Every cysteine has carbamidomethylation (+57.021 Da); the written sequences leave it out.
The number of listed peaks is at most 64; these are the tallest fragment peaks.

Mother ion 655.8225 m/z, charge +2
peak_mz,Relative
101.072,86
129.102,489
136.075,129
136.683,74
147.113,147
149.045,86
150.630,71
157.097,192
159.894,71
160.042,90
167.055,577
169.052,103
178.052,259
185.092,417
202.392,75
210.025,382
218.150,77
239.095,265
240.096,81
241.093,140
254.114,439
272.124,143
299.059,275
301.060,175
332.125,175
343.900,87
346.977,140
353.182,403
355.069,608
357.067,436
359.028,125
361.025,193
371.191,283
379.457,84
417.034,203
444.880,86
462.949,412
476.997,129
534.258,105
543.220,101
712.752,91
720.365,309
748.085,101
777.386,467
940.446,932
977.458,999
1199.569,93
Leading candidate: [+27.9949]-DKVYGPGNAYAK (65%); DK[+27.9949]VYGPGNAYAK (15%)
Neutral mass: 1309.630 Da
Fragment matches under the best match:
m/z 129.102: y1-H2O
m/z 136.075: Y immonium
m/z 147.113: y1
m/z 218.150: y2
m/z 254.114: b2-H2O
m/z 272.124: b2
m/z 353.182: b3-H2O
m/z 371.191: b3
m/z 534.258: b4
m/z 720.365: y7
m/z 777.386: y8
m/z 940.446: y9

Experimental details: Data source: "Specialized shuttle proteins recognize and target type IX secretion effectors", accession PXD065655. Organism: Flavobacterium johnsoniae. The sample: strain: CJ1827 (streptomycin-resistant derivative of ATCC 17061); material: cell lysate; medium: Casitone Yeast Extract (CYE); extract: anti-GFP co-immunoprecipitation after DSSO cross-linking. Proteolysis: trypsin. Instrument used: Q Exactive Plus. Where isotope peaks gave a fragment's charge, it was converted to its singly charged m/z.